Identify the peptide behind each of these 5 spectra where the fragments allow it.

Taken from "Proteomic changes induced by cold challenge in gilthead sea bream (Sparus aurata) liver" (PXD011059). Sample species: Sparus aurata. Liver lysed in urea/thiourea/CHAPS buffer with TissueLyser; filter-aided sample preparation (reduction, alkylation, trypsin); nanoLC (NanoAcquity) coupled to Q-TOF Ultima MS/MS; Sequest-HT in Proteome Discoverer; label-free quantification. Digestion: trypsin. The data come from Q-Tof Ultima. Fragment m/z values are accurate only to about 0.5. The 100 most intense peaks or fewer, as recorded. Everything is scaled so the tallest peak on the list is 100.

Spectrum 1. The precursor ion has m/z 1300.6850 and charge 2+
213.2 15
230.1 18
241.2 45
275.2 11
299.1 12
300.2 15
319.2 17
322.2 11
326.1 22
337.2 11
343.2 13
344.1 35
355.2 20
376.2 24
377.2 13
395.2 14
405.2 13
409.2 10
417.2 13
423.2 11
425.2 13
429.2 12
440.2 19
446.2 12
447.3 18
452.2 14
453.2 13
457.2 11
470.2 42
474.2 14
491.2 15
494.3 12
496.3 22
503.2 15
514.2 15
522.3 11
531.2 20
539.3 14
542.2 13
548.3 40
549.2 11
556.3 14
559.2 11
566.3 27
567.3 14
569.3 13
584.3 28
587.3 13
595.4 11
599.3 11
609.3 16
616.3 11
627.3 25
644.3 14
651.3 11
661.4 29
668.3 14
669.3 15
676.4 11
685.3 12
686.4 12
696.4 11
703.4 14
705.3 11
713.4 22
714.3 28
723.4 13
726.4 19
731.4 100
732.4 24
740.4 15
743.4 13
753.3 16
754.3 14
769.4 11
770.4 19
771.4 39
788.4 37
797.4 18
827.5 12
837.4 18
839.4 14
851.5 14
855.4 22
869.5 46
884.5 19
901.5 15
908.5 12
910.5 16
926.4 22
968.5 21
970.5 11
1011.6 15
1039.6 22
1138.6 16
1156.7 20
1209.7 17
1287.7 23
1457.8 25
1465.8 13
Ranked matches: {"[Formyl]-VINDNFGIIEGLMSTVHAITATQK": "90%"}
Modifications: formylation on the N-terminus
Bonds covered: 18 of 23
Order not fixed by the main ion series: V1-I2, I9-E10, G11-L12, S14-T15, Q23-K24
Assigned peaks:
213.2: a2
241.2: b2
275.2: y2
337.2: b3-H2O
355.2: b3
376.2: y3
429.2: y4-H2O
447.3: y4
452.2: b4-H2O
470.2: b4
548.3: y5
549.2: y5 13C
556.3: a5
566.3: b5-H2O
584.3: b5
661.4: y6
703.4: a6
713.4: b6-H2O
714.3: b6-NH3
731.4: b6
732.4: y7
770.4: b7-H2O
771.4: b7-NH3
788.4: b7
851.5: y8-H2O
869.5: y8
884.5: b8-NH3
901.5: b8
968.5: y9
1138.6: y11-H2O
1156.7: y11
1287.7: y12
1457.8: y14

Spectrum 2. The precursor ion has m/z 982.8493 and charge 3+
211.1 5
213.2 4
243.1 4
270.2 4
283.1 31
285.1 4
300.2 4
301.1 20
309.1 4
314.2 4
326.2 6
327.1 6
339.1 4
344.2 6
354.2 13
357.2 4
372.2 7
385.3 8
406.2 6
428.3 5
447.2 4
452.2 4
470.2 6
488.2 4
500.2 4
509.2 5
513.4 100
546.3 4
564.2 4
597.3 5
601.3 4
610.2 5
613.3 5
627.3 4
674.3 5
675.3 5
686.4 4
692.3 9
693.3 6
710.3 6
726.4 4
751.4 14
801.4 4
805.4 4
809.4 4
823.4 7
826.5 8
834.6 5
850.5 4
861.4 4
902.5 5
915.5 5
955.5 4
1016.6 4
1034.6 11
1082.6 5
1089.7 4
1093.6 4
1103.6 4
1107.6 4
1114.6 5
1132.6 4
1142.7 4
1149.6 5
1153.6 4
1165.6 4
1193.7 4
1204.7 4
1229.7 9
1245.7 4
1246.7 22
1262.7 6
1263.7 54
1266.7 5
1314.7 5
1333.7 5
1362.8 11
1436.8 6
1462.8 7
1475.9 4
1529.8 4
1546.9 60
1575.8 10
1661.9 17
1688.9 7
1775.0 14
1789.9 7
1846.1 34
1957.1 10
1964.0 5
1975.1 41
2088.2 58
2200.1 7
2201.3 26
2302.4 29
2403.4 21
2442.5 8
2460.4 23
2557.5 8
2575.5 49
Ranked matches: {"EGNAN[Deamidated]GTTLLEALDAIVPPSRPTDKPLR": "85%", "something unlisted": "15%"}
Modifications: deamidation on N5
Bonds covered: 18 of 27
Order not fixed by the main ion series: E1-N3, P18-R21, P22-D24, P26-R28
Assigned peaks:
270.2: y2-H2O
283.1: b3-H2O
301.1: b3
344.2: a4
354.2: b4-H2O
372.2: b4
385.3: y3
470.2: b5-NH3
513.4: y4
627.3: b7-H2O
692.3: b14-H2O++ or b14-NH3++
809.4: y7-NH3
826.5: y7
955.5: b10-NH3
1142.7: y21-H2O++
1149.6: y10-NH3
1245.7: y11-H2O
1246.7: y11-NH3
1263.7: y11
1314.7: y25-H2O++
1362.8: y12
1475.9: y13
1546.9: y14
1661.9: y15
1775.0: y16
1846.1: y17
1957.1: y18-H2O
1975.1: y18
2088.2: y19
2200.1: b22-H2O
2201.3: y20
2302.4: y21
2403.4: y22
2442.5: y23-H2O
2460.4: y23
2575.5: y24

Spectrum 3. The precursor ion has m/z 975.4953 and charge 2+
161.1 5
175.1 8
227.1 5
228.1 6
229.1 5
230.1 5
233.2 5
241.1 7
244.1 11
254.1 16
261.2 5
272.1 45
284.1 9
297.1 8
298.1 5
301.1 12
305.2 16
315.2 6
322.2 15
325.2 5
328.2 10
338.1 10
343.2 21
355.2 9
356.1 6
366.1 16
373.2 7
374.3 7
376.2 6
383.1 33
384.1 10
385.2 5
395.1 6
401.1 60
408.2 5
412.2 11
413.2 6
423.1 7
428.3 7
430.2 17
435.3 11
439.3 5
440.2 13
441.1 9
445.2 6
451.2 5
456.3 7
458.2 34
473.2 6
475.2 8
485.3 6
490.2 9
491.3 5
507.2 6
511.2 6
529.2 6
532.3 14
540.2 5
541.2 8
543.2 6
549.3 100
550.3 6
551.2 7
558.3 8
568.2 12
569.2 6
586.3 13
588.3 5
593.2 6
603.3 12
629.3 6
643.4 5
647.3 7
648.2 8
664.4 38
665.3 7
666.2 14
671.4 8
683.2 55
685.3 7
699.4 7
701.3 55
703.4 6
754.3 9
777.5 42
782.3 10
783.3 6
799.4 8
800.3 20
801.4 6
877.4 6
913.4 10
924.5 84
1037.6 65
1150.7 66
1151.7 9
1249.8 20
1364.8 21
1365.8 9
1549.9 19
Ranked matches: {"[Dimethyl]-DQEGQDVLLFIDNIFR": "90%"}
Modifications: dimethylation on the N-terminus
Bonds covered: 14 of 15
Order not fixed by the main ion series: D1-Q2
Assigned peaks:
175.1: y1
244.1: a2
254.1: b2-H2O
272.1: b2
305.2: y2-NH3
322.2: y2
373.2: a3
383.1: b3-H2O
401.1: b3
430.2: a4
435.3: y3
440.2: b4-H2O
458.2: b4
532.3: y4-NH3
549.3: y4
550.3: y4 13C
558.3: a5
568.2: b5-H2O
586.3: b5
647.3: y5-NH3
664.4: y5
665.3: y5 13C
683.2: b6-H2O or y11++
701.3: b6
777.5: y6
782.3: b7-H2O
800.3: b7
801.4: b7 13C
913.4: b8
924.5: y7
1037.6: y8
1150.7: y9
1151.7: y9 13C
1249.8: y10
1364.8: y11
1365.8: y11 13C
1549.9: y13

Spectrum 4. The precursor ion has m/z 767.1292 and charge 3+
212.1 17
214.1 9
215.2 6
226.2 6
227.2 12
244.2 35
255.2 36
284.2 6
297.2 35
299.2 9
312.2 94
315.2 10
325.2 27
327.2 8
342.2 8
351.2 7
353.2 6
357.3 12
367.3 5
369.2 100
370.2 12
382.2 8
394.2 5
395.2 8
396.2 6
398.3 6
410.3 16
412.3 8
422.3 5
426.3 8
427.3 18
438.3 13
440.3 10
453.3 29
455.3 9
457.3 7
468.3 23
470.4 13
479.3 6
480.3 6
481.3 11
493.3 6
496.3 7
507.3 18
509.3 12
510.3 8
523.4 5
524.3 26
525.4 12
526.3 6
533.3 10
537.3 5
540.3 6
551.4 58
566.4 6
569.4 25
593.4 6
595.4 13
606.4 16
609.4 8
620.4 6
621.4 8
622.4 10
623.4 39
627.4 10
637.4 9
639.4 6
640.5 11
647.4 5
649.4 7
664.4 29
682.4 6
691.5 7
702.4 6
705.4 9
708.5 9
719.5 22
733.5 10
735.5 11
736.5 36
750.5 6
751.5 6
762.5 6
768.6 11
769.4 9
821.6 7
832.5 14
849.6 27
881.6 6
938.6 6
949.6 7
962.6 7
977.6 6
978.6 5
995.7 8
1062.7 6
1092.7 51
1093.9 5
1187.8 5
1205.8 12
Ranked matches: {"[Formyl]-LLGGVTIAQGGVLPNIQAVLLPK": "85%", "something unlisted": "15%"}
Modifications: formylation on the N-terminus
Bonds covered: 12 of 22
Order not fixed by the main ion series: L1-L2, T6-I7, A8-G10, G11-V12, P14-Q17, A18-V19, P22-K23
Assigned peaks:
226.2: y2-H2O
227.2: a2 or y2-NH3
244.2: y2
255.2: b2
284.2: a3
312.2: b3
351.2: b4-H2O
357.3: y3
369.2: b4
370.2: b4 13C
440.3: a5
453.3: y4-NH3
468.3: b5
470.4: y4
551.4: b6-H2O or y5-H2O
569.4: y5 or b6
623.4: y6-NH3
640.5: y6
664.4: b7-H2O
682.4: b7
735.5: b8-H2O
750.5: y7-H2O
751.5: y7-NH3
938.6: b10
1092.7: y10
1093.9: y10 13C
1205.8: y11

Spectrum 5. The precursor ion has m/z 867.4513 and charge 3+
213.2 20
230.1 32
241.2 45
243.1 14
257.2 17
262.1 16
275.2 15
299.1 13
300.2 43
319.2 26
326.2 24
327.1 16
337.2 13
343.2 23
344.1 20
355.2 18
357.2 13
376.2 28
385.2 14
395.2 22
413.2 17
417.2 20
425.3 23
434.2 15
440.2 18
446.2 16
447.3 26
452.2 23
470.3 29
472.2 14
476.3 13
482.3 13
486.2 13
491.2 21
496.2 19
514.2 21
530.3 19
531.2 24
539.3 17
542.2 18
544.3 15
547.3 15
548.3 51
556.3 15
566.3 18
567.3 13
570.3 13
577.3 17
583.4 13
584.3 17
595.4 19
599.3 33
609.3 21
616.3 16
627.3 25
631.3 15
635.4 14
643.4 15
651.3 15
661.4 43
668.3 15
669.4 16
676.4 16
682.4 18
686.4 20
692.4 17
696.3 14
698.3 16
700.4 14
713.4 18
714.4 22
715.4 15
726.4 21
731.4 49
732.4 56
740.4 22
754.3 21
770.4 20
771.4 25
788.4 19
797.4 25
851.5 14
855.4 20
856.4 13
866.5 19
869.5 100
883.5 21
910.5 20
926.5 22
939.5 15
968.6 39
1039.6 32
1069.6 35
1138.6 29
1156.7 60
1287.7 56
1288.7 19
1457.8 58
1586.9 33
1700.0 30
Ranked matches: {"[Formyl]-VINDNFGIIEGLMSTVHAITATQK": "75%", "something unlisted": "25%"}
Assigned peaks:
213.2: a2
241.2: b2
257.2: y2-H2O
275.2: y2
337.2: b3-H2O
355.2: b3
376.2: y3
447.3: y4
452.2: b4-H2O
470.3: b4
530.3: y5-H2O
548.3: y5
556.3: a5
566.3: b5-H2O
584.3: b5
643.4: y6-H2O
661.4: y6
713.4: b6-H2O
731.4: b6
732.4: y7
770.4: b7-H2O
771.4: b7-NH3
788.4: b7
851.5: y8-H2O
869.5: y8
883.5: b8-H2O
968.6: y9
1069.6: y10
1138.6: y11-H2O
1156.7: y11
1287.7: y12
1288.7: y12 13C
1457.8: y14
1586.9: y15
1700.0: y16